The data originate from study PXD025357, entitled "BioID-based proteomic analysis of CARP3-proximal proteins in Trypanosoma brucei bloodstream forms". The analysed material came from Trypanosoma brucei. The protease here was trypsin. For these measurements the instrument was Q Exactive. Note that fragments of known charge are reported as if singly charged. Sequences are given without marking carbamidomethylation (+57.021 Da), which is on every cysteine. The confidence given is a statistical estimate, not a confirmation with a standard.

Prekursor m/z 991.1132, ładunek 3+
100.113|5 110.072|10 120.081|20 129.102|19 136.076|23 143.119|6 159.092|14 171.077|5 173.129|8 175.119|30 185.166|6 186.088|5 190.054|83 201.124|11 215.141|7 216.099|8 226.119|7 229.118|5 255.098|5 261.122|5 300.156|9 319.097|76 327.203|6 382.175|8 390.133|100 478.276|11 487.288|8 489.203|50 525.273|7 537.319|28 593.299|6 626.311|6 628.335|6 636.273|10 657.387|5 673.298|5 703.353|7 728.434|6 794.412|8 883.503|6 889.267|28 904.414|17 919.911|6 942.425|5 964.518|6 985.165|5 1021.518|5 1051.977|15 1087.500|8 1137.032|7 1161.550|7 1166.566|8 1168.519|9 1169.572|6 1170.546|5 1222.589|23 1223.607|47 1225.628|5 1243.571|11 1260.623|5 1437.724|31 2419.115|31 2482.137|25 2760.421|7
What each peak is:
703.353	y6
942.425	y17^2+
190.054	b1 +(ac)-M(ox)
319.097	b2 +E
390.133	b3 +A
489.203	b4 +V
636.273	b5 +F
129.102	y1-H2O
255.098	b2-CH4SO
186.088	NA internal
300.156	EAV internal
327.203	PTK internal
382.175	FYA internal
110.072	imm(H)
120.081	imm(F)
136.076	imm(Y)
Potential peptides:
#1 (ac)-M(ox)EAVFYAFASFGTAPTKEM(ox)DNAHFSK, probability 0.90
Elemental formula: C134H191N31O42S2; Calculated mass: 2970.3204 Da; Mass error: -0.9 ppm; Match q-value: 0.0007; Observed mass: 2970.318 Da; Residues whose order the peaks leave open: Y6-A9, S10-D20, N21-K26